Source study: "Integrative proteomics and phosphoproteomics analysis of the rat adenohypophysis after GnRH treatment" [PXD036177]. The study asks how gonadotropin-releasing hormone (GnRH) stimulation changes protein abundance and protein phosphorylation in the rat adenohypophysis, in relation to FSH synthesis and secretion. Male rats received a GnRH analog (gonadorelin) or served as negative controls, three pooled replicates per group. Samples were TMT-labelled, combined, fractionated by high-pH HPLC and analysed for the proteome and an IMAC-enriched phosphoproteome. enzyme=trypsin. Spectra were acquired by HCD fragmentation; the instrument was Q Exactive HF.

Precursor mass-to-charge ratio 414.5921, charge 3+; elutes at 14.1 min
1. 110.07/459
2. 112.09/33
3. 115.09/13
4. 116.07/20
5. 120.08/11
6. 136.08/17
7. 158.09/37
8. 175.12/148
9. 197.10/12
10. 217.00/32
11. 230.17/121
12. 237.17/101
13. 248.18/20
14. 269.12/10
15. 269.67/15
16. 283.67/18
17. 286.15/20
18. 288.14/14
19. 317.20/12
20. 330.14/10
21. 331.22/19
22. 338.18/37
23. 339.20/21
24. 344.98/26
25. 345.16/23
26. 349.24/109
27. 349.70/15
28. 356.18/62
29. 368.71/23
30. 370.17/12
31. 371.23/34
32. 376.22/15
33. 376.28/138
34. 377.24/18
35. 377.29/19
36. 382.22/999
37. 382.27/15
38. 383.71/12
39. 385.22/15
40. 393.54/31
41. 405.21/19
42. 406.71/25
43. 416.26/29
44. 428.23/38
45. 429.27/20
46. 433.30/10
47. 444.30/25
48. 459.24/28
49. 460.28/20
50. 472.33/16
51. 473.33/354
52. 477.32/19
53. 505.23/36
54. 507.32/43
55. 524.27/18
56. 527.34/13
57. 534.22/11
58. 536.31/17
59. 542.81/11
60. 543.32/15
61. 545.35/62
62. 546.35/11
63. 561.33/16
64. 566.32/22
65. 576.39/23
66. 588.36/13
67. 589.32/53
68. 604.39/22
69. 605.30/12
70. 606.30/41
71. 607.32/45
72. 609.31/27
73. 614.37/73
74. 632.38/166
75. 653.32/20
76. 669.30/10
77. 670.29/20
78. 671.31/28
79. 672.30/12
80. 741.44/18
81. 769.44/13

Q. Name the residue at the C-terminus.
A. K, that is, lysine.

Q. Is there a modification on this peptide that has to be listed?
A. Yes. On the peptide: a TMT 6/10/11-plex tag on the N-terminus and a TMT 6/10/11-plex tag on K7.

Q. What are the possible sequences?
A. [+229.1629]-TITSHPK[+229.1629] 0.98

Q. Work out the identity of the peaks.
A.
- 110.07: H immonium
- 230.17: whole tag
- 237.17: y2²⁺
- 331.22: b1
- 376.22: b5-H2O²⁺
- 376.28: y1
- 385.22: b5²⁺
- 444.30: b2
- 473.33: y2
- 527.34: b3-H2O
- 545.35: b3
- 604.39: a4
- 614.37: b4-H2O
- 632.38: b4
- 741.44: a5
- 769.44: b5

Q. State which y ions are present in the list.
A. y1 and y2.

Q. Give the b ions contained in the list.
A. b1, b2, b3, b4 and b5.

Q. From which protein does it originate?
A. A-kinase anchoring protein 9 (Akap9, A0A0G2K548), residues 3695 to 3701 (shared; other genes: 1).